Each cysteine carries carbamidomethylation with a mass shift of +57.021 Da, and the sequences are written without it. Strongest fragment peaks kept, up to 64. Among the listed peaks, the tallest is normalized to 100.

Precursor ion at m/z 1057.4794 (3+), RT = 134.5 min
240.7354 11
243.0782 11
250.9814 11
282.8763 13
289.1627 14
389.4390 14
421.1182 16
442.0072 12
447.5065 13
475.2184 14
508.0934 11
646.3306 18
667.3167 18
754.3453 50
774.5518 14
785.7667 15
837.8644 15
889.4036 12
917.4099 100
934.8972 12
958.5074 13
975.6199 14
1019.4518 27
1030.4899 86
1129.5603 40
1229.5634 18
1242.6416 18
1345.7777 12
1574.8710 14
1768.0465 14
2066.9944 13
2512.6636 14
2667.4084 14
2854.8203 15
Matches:
  VLM(+15.99)DPSTHGQFFGGDCYLVLYSYNTGGR [0.90]
Theoretical neutral mass: 3169.4274 Da; Mass error: -3.5 ppm; Matched intensity: 52%; Protein's organism: Sparus aurata; Observed mass: 3169.416 Da
Peaks accounted for: y3 = 289.1627; b4 = 475.2184; y6 = 667.3167; y7 = 754.3453; y16-NH3 2+ = 889.4036; y8 = 917.4099; y9 = 1030.4899; y10 = 1129.5603; b11 = 1229.5634; y11 = 1242.6416

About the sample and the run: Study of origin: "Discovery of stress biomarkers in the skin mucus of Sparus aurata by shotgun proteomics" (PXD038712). Sample organism: Sparus aurata. Experimental condition: material: skin mucus; treatment: hypoxia. Proteins were digested with trypsin. The mass spectrometer was Q Exactive.